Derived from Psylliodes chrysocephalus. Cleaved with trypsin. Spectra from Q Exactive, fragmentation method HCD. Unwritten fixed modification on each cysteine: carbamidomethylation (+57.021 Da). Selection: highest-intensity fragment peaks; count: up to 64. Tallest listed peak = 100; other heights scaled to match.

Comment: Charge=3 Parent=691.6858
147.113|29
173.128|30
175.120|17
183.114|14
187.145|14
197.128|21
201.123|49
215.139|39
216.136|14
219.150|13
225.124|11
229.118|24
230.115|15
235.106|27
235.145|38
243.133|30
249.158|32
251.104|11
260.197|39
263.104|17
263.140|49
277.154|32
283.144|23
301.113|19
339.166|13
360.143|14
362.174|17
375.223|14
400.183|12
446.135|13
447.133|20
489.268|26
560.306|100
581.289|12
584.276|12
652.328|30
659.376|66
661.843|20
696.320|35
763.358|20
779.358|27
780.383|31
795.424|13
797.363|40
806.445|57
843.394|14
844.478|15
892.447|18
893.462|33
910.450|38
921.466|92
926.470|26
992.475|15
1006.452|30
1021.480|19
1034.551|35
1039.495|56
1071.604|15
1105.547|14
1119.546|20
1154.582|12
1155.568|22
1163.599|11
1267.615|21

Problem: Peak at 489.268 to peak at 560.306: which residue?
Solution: The peaks are 71.038 apart, matching alanine (A) with residue mass 71.037.

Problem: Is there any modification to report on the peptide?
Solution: No modification to report.

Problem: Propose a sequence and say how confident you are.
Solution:
- SKTESYTLEIDFVANDIK | near certain, 99%

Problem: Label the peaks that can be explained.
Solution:
y1	147.11
y2	260.20
y3	375.22
y4	489.27
y5	560.31
y6	659.38
y7	806.45
y8	921.47
y9	1034.55
y10	1163.60
b2	216.14
b6	696.32
b7	797.36
b8	910.45
b9	1039.50
b11	1267.62
b7-H2O	779.36
b8-H2O	892.45
b9-H2O	1021.48
internal TL-CO	187.15
internal TL-H2O	197.13
internal ID-CO	201.12
internal TL	215.14
internal LE-H2O	225.12
internal ID	229.12
internal DF-CO	235.11
internal LE	243.13
internal SY	251.10
internal DF	263.10
internal AND	301.11
internal DFV	362.17
internal VAND	400.18

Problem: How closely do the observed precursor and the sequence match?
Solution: The calculated value is m/z 691.6844, and the resulting error is +2.0 ppm.